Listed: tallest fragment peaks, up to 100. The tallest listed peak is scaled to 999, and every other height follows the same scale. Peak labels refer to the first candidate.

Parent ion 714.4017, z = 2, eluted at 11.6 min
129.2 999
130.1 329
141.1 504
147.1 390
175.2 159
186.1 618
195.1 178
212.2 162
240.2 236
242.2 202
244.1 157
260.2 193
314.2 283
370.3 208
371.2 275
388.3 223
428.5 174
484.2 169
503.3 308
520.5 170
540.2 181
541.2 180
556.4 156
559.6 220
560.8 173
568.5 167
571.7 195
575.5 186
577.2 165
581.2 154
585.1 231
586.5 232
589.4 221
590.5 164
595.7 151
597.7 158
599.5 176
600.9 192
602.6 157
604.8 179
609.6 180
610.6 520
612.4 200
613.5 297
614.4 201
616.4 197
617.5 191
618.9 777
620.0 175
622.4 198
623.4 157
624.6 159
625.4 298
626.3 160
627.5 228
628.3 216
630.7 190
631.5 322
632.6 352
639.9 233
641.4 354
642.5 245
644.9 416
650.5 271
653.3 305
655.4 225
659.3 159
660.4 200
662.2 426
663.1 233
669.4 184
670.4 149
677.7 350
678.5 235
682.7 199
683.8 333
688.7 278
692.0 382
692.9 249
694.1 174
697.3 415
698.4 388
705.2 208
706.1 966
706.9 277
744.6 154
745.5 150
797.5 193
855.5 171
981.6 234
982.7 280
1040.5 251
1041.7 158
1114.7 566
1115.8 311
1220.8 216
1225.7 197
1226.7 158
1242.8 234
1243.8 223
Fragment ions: y1-H2O at 129.2; b1 at 186.1; y9 at 1114.7; y1 at 147.1; b10^2+ at 641.4; y5 at 631.5; y9 M+1 at 1115.8; y4 at 503.3; b2 at 314.2; y3-NH3 at 371.2; b8 at 1040.5; y10 at 1242.8; y3 at 388.3; y10 M+1 at 1243.8; y3-H2O at 370.3; y2-H2O at 242.2; y10-NH3 at 1225.7; b6 at 797.5; y2 at 260.2; y7-NH3 at 855.5; y10-NH3 M+1 at 1226.7; b8 M+1 at 1041.7; b4 at 556.4; y6 at 744.6
First choice: [Carbamidomethyl]-KQNQQLKDQLK
Estimated confidence: probable, 85%
Runners-up: -
Mods: carbamidomethylation on the N-terminus
Elemental formula: C60H106N20O20
Calculated monoisotopic mass: 1426.7892 Da
Backbone bonds with an ion: 9 of 10
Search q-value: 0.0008
Protein match: Uncharacterized protein (A0A913WWE5)
Residues: 959-969
Observed mass: 1426.789 Da

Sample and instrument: The sample is from Exaiptasia diaphana. Conditions of this sample: material: host tissue fraction (symbionts removed). The proteins were cleaved with trypsin. The mass spectrometer used was Orbitrap Fusion Lumos, with HCD as the fragmentation method. The fragment scans are low resolution (about ±0.5 m/z).